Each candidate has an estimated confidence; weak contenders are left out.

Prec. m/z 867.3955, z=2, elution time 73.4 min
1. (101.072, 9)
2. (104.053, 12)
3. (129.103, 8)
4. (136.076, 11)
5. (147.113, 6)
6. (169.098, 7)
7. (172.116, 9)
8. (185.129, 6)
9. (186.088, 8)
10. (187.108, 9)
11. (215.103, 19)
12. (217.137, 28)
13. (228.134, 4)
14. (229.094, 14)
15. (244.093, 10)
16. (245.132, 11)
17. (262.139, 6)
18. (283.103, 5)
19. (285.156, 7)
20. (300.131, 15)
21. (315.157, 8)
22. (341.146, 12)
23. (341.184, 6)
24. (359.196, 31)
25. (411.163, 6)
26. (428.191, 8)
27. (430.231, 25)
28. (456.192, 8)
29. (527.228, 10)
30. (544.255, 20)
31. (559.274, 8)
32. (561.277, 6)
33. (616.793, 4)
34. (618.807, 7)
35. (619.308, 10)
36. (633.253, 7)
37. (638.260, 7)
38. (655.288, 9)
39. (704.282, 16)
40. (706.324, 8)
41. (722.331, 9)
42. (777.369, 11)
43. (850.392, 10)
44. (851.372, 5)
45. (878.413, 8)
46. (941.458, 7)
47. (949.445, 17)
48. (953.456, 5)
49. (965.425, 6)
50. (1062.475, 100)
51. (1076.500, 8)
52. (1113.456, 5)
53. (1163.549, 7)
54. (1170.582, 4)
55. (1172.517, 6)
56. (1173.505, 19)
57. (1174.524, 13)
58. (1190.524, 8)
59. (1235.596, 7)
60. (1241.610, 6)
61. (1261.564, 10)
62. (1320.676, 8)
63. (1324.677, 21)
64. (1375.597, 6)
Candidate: MLNNAQPDQYEAPDK
Posterior probability: 99%
Molecular formula: C73H112N20O27S | Theoretical neutral mass: 1732.7726 Da | Matched intensity: 64% | Bonds covered: 12 of 14 | Taxon: Homo sapiens | Measured neutral mass: 1732.776 Da
Peak identities:
mz,ion
101.072,imm. Q
104.053,imm. M
129.103,y1-H2O
136.076,imm. Y
147.113,y1
169.098,internal AP
186.088,internal NA
217.137,a2
228.134,internal LN
229.094,internal NN
244.093,internal DQ
245.132,b2
262.139,y2
300.131,internal NNA
341.146,internal QPD
341.184,y3-H2O
359.196,y3
428.191,internal NNAQ
430.231,y4
456.192,b4-NH3
527.228,b5-NH3
544.255,b5
559.274,y5
633.253,internal PDQYE
655.288,b6-NH3
722.331,y6
850.392,y7
965.425,y8
1062.475,y9
1172.517,y10-H2O
1173.505,y10-NH3
1190.524,y10
1261.564,y11
1375.597,b12

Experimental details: The sample analysed here came from Homo sapiens. Conditions of this sample: material: cultured cells; method: SILAC triplex (light, medium, heavy), Q Exactive HCD DDA; mixed cell types: embryonic stem cells, embryonic stem cell-derived MSC, bone marrow-derived MSC; extract: cytosolic protein fraction; fraction: 1. Fragmentation | HCD.